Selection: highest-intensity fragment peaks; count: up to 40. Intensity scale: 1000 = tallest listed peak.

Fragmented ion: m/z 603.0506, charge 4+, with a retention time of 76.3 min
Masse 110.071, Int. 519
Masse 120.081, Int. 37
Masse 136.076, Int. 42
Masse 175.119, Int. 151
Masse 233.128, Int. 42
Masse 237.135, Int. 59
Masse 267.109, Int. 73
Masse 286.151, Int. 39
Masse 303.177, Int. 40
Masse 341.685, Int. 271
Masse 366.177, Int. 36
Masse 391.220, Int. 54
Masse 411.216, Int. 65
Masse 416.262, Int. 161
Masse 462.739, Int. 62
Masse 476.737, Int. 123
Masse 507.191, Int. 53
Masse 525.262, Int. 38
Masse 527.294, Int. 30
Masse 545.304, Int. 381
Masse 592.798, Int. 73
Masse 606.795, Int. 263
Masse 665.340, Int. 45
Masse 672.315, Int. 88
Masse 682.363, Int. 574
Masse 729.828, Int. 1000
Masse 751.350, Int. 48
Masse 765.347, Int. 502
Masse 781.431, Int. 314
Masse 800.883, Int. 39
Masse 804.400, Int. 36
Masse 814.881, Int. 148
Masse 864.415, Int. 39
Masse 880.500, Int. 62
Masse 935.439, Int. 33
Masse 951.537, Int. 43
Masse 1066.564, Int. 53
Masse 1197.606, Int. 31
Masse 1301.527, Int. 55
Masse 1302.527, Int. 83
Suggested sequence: [TMTpro]-DRMNMPYMDAVVHEIQR (secure)
Modifications: a TMTpro tag on the N-terminus | Theoretical neutral mass: 2408.1724 Da | Mass error: +0.4 ppm | Bond coverage: 13 of 16 | From protein: Cytochrome P450 2E1 (Cyp2e1, Q05421) | Position in protein: 343-359
Annotation: 175.119 (y_1 +R) | 303.177 (y_2 +Q) | 416.262 (y_3 +I) | 545.304 (y_4 +E) | 682.363 (y_5 +H) | 341.685 (y_5++) | 781.431 (y_6 +V) | 391.220 (y_6++) | 880.500 (y_7 +V) | 951.537 (y_8 +A) | 1066.564 (y_9 +D) | 1197.606 (y_10 +M) | 411.216 (b_4++) | 476.737 (b_5++ +M) | 525.262 (b_6++ +P) | 606.795 (b_7++ +Y) | 672.315 (b_8++ +M) | 729.828 (b_9++ +D) | 765.347 (b_10++ +A) | 814.881 (b_11++ +V) | 864.415 (b_12++ +V) | 286.151 (y_2-NH3) | 527.294 (y_4-H2O) | 665.340 (y_5-NH3) | 804.400 (b_4-NH3) | 935.439 (b_5-NH3) | 237.135 (int. VH) | 267.109 (int. HE) | 366.177 (int. VHE) | 507.191 (int. PYMD) | 110.071 (imm. H) | 136.076 (imm. Y)

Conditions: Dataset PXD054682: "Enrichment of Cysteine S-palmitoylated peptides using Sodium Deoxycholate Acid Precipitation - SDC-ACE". The study's record names Acyrthosiphon pisum and Mus musculus. The sample: material: tissue membrane protein fraction (pooled TMT mix of six tissues); tmt channels: kidney, heart, brain, liver, brown adipose tissue, white adipose tissue (2 replicates each), tissue mixture; extract: SDC-ACE enriched de-palmitoylated peptides; method: TMTpro labelling, high pH RP fractionation, Orbitrap Exploris 480, HCD; fraction: high pH fraction 04. Enzyme: trypsin. Acquired with HCD fragmentation.